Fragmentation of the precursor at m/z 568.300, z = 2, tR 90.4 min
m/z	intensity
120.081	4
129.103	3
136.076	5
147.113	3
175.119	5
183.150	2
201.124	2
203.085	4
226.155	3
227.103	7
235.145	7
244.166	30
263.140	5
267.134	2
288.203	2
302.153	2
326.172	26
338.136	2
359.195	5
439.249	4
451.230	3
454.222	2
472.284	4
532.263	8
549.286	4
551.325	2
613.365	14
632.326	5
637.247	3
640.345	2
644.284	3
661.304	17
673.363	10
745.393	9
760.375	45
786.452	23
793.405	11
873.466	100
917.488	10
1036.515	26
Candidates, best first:
- VYLVENGWR (99%)
Elemental formula: C53H78N14O14
Calculated monoisotopic mass: 1134.5822 Da
From protein: Myosin F (BN1205_029490, B9QML2)
Measured neutral mass: 1134.585 Da
Peak identities:
136.08 → Y immonium
175.12 → y1
235.15 → a2
263.14 → b2
532.26 → y4
644.28 → y5-NH3
661.30 → y5
760.38 → y6
873.47 → y7
1036.52 → y8

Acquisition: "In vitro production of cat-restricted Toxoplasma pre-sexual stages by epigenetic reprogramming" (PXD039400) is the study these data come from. Species listed for the study: Homo sapiens and Toxoplasma gondii RH. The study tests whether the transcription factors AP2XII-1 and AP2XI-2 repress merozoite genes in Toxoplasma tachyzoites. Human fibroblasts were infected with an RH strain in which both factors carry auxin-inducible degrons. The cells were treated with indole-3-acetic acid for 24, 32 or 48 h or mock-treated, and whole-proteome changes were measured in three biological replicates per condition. Proteins were cut into peptides with trypsin. Source instrument: Q Exactive HF.